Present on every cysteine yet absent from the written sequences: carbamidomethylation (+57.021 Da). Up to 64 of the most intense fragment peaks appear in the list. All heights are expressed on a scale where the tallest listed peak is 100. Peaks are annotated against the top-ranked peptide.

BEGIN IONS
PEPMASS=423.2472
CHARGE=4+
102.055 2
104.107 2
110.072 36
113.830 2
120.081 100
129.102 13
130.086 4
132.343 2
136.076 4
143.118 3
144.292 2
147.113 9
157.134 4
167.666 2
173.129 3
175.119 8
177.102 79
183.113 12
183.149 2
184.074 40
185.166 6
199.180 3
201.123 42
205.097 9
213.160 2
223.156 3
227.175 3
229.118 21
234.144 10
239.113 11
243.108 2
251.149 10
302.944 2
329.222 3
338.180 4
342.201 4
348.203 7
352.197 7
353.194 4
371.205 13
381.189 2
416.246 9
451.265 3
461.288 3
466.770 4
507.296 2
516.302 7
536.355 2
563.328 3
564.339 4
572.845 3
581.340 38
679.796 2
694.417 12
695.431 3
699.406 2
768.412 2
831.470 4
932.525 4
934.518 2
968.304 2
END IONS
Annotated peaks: [(147.113, "y1"), (234.144, "y2"), (371.205, "y3"), (581.340, "y5"), (694.417, "y6"), (831.470, "y7"), (416.246, "y7(2+)"), (932.525, "y8"), (466.770, "y8(2+)"), (516.302, "y9(2+)"), (572.845, "y10(2+)"), (205.097, "b2"), (129.102, "y1-H2O"), (130.086, "y1-NH3"), (353.194, "y3-H2O"), (563.328, "y5-H2O"), (507.296, "y9-H2O(2+)"), (564.339, "y10-NH3(2+)"), (177.102, "a2"), (173.129, "VT-CO internal"), (183.113, "VT-H2O internal"), (185.166, "LV-CO internal"), (199.180, "LL-CO internal"), (201.123, "VT internal"), (213.160, "LV internal"), (223.156, "HL-CO internal"), (227.175, "LL internal"), (229.118, "LD internal"), (239.113, "TH internal"), (251.149, "HL internal"), (338.180, "VTH internal"), (342.201, "LDL internal"), (348.203, "HLP internal"), (352.197, "THL internal"), (451.265, "LVTH internal"), (461.288, "HLPL internal"), (110.072, "imm(H)"), (120.081, "imm(F)")]
Sequence: GFLDLLVTHLPLHSK
Probability correct: 0.99
Competing matches: none in contention
Mods: none; Elemental formula: C80H128N20O20; Monoisotopic mass: 1688.9614 Da; Explained intensity: 84%; Cleavages seen: 10 of 14; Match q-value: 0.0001; Organism: Neurospora crassa

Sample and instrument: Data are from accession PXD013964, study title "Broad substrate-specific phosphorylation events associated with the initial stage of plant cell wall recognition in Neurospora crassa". Species of origin: Neurospora crassa. Sample details: strain: FGSC 2489; genotype: wild type; medium: Vogel's salts, pre-grown on 2% sucrose; treatment: glucomannodextrins; dose: 2 mM; time: 2 minute. The enzyme used for digestion was trypsin. The data come from Q Exactive.